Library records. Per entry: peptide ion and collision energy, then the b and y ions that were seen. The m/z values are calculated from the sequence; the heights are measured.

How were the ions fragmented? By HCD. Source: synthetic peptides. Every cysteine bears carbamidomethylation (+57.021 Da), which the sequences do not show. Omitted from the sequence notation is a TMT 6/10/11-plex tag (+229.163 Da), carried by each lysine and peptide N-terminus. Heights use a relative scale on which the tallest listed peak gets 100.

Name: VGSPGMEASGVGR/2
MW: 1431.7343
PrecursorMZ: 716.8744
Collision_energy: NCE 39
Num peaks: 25
175.119 69 y1
232.140 17 y2
329.239 94 b1
331.209 8 y3
386.260 63 b2
388.230 20 y4
473.292 100 b3
475.262 18 y5
480.732 4 y10²⁺
546.299 72 y6
570.345 1 b4
627.366 46 b5
675.342 10 y7
758.407 35 b6
806.383 5 y8
863.404 11 y9
887.449 32 b7
958.487 13 b8
960.457 64 y10
1045.519 9 b9
1047.489 12 y11
1102.540 21 b10
1104.510 67 y12
1201.608 5 b11
1258.630 14 b12

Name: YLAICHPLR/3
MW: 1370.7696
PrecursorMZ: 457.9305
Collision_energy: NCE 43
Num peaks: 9
175.119 83 y1
288.203 13 y2
385.256 72 y3
393.234 68 b1
506.318 100 b2
522.315 17 y4
577.355 100 b3
682.345 18 y5
690.439 17 b4

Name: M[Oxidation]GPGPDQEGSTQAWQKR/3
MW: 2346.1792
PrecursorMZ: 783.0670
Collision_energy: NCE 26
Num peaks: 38
175.119 39 y1
266.692 4 y2²⁺
330.721 4 y3²⁺
377.206 31 b1
423.761 8 y4²⁺
434.227 18 b2
459.280 7 y5²⁺
523.309 13 y6²⁺
531.280 1 b3
532.377 10 y2
573.833 13 y7²⁺
588.301 24 b4
617.349 7 y8²⁺
645.859 51 y9²⁺
660.435 12 y3
710.381 13 y10²⁺
774.410 100 y11²⁺
800.381 23 b6
831.924 5 y12²⁺
846.515 19 y4
880.450 31 y13²⁺
908.961 20 y14²⁺
917.552 19 y5
928.440 8 b7
957.487 63 y15²⁺
985.998 77 y16²⁺
1045.610 11 y6
1057.482 7 b8
1087.041 5 b16²⁺
1114.504 4 b9
1146.658 10 y7
1233.690 7 y8
1290.712 21 y9
1419.754 11 y10
1547.813 7 y11
1662.840 4 y12
1759.892 4 y13
1816.914 5 y14

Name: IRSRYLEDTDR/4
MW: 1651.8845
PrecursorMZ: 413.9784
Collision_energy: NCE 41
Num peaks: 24
175.119 100 y1
248.168 11 b4³⁺
250.181 9 b2²⁺
290.146 25 y2
293.697 4 b3²⁺
302.522 3 b5³⁺
340.217 3 b6³⁺
343.254 7 b1
371.748 6 b4²⁺
383.231 10 b7³⁺
391.194 57 y3
421.573 21 b8³⁺
453.280 3 b5²⁺
455.256 1 b9³⁺
493.598 2 b10³⁺
506.221 30 y4
509.822 2 b6²⁺
574.343 6 b7²⁺
577.775 3 y9²⁺
586.387 7 b3
631.856 4 b8²⁺
635.263 14 y5
748.347 5 y6
911.411 3 y7

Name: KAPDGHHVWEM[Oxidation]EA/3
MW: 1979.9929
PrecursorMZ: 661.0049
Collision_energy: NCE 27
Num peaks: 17
219.098 2 y2
294.218 2 b1²⁺
329.736 5 b2²⁺
366.133 18 y3
435.776 31 b4²⁺
495.176 3 y4
532.816 27 b6²⁺
601.346 66 b7²⁺
650.880 100 b8²⁺
681.255 14 y5
743.920 23 b9²⁺
780.323 2 y6
808.441 26 b10²⁺
870.545 2 b4
881.959 6 b11²⁺
917.382 2 y7
1111.463 3 y9

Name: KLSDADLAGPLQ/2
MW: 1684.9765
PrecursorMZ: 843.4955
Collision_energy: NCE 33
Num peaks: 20
147.076 43 y1
260.160 16 y2
357.213 48 y3
414.235 48 y4
485.272 7 y5
544.821 100 b6²⁺
598.356 3 y6
601.363 47 b7²⁺
636.882 51 b8²⁺
665.393 97 b9²⁺
700.512 4 b2
713.919 25 b10²⁺
770.461 20 b11²⁺
787.544 2 b3
902.571 14 b4
973.608 3 b5
1088.635 27 b6
1201.719 18 b7
1272.756 27 b8
1329.778 24 b9

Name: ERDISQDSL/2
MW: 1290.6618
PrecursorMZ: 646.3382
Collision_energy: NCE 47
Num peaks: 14
132.102 79 y1
219.134 58 y2
359.213 58 b1
372.216 11 b4²⁺
415.732 37 b5²⁺
479.761 47 b6²⁺
515.314 21 b2
537.275 100 b7²⁺
580.791 11 b8²⁺
630.341 58 b3
743.425 16 b4
830.457 32 b5
958.516 11 b6
1073.542 21 b7